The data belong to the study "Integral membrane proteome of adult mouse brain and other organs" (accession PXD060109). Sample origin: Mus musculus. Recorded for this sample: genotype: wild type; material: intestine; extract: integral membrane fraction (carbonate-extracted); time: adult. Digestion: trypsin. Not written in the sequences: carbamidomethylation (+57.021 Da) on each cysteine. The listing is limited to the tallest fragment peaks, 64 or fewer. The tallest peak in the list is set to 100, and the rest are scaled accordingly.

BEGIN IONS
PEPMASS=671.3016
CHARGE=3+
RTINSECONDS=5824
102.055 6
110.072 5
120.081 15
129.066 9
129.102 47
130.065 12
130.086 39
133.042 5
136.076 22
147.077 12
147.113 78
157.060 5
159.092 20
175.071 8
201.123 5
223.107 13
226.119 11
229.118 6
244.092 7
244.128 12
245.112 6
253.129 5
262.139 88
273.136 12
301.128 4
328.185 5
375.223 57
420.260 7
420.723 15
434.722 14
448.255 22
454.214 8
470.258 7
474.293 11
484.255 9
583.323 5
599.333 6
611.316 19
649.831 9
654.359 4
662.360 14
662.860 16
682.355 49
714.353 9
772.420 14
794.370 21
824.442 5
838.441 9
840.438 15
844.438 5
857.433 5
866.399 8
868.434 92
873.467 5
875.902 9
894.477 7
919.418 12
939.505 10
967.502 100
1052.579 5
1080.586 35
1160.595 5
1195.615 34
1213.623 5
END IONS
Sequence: SSSYCEYLRPSIDCFK (firm, 99%)
Chemical formula: C87H130N22O29S2
Calculated monoisotopic mass: 2010.8815 Da
Backbone bonds with an ion: 8 of 15
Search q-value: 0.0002
Protein match: Patatin-like phospholipase domain-containing protein 6 (Pnpla6, Q3TRM4)
Measured neutral mass: 2010.883 Da
Stretches of unproven order: Y7-R9, P10-D13, C14-F15
Interpreted peaks: Imm-E 102.055; Imm-F 120.081; y1-H2O 129.102; y1-NH3 130.086; Imm-C(cam) 133.042; Imm-Y 136.076; a2 147.077; y1 147.113; b2-H2O 157.060; b2 175.071; b3-H2O 244.092; y3 454.214; y10++ 649.831; y11++ 714.353; y12++ 794.370; y7 866.399; y13++ 875.902; y14++ 919.418